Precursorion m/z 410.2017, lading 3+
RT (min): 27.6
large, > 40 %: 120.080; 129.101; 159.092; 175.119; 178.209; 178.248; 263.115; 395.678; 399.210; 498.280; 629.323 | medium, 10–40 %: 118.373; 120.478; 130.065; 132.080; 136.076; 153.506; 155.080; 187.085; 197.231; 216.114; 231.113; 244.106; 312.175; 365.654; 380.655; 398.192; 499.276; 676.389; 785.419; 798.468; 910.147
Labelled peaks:
y1	175.119
y2	312.175
y3	399.210
y4	498.280
y5	629.323
y7	785.419
imm W	159.092
Candidates, best first:
1. EAGWGVMVSHR 99%
Mods: none
Elemental formula: C53H81N17O15S
Calculated monoisotopic mass: 1227.5819 Da
Precursor error: +1.1 ppm
Explained intensity: 28%
Backbone bonds with an ion: 6 of 10
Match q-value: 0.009
Precursor neutral mass: 1227.583 Da

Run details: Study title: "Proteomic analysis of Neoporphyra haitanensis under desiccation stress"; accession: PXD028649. Sample origin: Pyropia haitanensis. Recorded for this sample: material: thalli; treatment: desiccation to 5% relative water content. The proteins were cleaved with trypsin. Instrument = Orbitrap Fusion Lumos; fragmentation = HCD.